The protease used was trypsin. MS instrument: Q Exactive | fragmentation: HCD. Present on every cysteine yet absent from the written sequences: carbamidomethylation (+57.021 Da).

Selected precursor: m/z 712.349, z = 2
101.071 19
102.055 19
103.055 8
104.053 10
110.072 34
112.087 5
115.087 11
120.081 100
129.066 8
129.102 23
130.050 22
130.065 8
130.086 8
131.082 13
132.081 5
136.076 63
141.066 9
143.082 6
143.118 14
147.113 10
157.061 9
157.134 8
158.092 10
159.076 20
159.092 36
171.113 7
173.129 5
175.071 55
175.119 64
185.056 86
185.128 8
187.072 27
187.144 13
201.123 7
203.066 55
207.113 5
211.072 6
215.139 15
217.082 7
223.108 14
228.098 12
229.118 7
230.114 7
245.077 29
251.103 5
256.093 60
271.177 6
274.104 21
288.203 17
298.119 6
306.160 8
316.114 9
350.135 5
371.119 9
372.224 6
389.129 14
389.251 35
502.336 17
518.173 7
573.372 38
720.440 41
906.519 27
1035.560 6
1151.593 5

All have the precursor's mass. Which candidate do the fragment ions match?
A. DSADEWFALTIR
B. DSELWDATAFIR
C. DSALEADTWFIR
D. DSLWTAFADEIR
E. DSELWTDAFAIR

Answer: A
Matched b and y ions per candidate: 12 for A, 3 for B, 4 for C, 3 for D and 3 for E.

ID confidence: confident, 99%
Annotation:
| m/z | ion |
|---|---|
| 102.055 | imm. E |
| 112.087 | imm. R-NH3 |
| 120.081 | imm. F |
| 131.082 | internal SA-CO |
| 141.066 | internal SA-H2O |
| 157.134 | internal AL-CO |
| 158.092 | y1-NH3 |
| 159.076 | internal SA |
| 159.092 | imm. W |
| 175.071 | a2 |
| 175.119 | y1 |
| 185.056 | b2-H2O |
| 185.128 | internal AL |
| 187.072 | internal AD |
| 187.144 | internal LT-CO |
| 203.066 | b2 |
| 215.139 | internal LT |
| 217.082 | internal DE-CO |
| 245.077 | internal DE |
| 256.093 | b3-H2O |
| 271.177 | y2-NH3 |
| 274.104 | b3 |
| 288.203 | y2 |
| 316.114 | internal ADE |
| 371.119 | b4-H2O |
| 372.224 | y3-NH3 |
| 389.129 | b4 |
| 389.251 | y3 |
| 502.336 | y4 |
| 518.173 | b5 |
| 573.372 | y5 |
| 720.440 | y6 |
| 906.519 | y7 |
| 1035.560 | y8 |